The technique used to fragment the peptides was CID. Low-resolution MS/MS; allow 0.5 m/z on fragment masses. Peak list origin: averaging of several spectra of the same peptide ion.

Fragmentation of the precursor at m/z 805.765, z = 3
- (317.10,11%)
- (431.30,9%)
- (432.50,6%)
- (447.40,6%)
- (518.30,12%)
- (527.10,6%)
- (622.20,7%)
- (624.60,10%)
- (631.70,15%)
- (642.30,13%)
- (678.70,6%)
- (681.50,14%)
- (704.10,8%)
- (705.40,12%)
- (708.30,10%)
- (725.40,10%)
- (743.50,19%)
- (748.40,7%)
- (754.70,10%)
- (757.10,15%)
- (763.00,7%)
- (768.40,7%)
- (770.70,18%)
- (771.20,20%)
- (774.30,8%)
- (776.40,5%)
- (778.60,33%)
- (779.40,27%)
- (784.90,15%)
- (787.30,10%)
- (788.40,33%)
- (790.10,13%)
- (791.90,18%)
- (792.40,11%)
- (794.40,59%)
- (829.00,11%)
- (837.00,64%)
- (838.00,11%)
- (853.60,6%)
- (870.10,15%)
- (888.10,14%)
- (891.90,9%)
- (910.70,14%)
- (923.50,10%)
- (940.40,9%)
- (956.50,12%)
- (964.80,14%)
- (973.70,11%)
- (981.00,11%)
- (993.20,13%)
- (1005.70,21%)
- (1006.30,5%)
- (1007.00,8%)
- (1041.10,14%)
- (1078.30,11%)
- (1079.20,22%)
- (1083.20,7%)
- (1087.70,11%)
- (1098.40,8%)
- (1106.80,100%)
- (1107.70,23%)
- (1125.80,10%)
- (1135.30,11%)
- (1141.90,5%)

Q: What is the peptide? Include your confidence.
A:
* LQVETATPTLDQLNIM(+15.99)LSNIGK	99%

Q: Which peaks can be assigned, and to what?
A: 431.30 = y4, 518.30 = y5, 631.70 = y6, 778.60 = y7, 1005.70 = y9, 681.50 = y12++, 788.40 = y14++, 837.00 = y15++, 973.70 = y18++, 1087.70 = y20++, 642.30 = b6, 743.50 = b7, 763.00 = b14++, 993.20 = b18++, 1106.80 = b20++, 1135.30 = b21++